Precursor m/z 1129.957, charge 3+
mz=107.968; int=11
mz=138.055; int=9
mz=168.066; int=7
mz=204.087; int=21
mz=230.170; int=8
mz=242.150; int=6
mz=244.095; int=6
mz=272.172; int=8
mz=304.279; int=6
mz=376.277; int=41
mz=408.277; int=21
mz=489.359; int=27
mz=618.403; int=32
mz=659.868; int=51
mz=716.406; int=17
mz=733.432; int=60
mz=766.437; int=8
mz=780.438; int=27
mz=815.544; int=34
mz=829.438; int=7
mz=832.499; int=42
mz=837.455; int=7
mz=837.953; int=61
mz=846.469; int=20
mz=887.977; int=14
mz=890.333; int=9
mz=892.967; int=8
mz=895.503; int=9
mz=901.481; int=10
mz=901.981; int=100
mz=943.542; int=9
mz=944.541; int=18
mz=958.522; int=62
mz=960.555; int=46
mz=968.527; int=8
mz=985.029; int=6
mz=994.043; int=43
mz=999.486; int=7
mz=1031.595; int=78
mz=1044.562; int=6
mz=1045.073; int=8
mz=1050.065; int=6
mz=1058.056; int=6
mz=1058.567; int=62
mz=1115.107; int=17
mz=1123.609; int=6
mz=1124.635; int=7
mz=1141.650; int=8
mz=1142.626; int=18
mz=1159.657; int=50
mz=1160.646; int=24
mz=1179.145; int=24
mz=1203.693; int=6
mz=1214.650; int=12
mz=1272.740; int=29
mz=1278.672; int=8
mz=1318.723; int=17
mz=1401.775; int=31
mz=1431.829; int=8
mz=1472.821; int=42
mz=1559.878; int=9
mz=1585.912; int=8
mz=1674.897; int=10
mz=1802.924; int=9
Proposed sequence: (+229.16)-K(+229.16)LDGETTDLQDQIAELQAQVDELK(+229.16), probability 99%
Modified residues: a TMT 6/10/11-plex tag on the N-terminus, a TMT 6/10/11-plex tag on K1 and a TMT 6/10/11-plex tag on K24; Monoisotopic mass: 3386.8389 Da; Intensity explained: 83%; Bond coverage: 18 of 23
Identified fragments:
230.170: whole tag
242.150: int(LQ)
244.095: int(QD)
376.277: y1
408.277: b3++
489.359: y2
618.403: y3
659.868: b8++
716.406: b9++
733.432: y4
780.438: b10++
815.544: b3
829.438: b11-NH3++
832.499: y5
837.953: b11++
892.967: b12-H2O++
901.981: b12++
943.542: y6-NH3
958.522: b13++
960.555: y6
985.029: b14-H2O++
994.043: b14++
1031.595: y7
1050.065: b15-NH3++
1058.567: b15++
1115.107: b16++
1141.650: y8-H2O
1142.626: y8-NH3
1159.657: y8
1179.145: b17++
1203.693: b7
1214.650: b18++
1272.740: y9
1278.672: b19++
1318.723: b8
1401.775: y10
1431.829: b9
1472.821: y11
1559.878: b10
1585.912: y12
1674.897: b11

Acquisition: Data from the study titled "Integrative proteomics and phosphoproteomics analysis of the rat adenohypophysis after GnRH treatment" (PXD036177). Species: Rattus norvegicus. The sample: material: adenohypophysis; multiplexed conditions: negative control and GnRH (gonadorelin) treated. Digest: trypsin. Mass spectrometer: Q Exactive HF. Fragmentation method: HCD.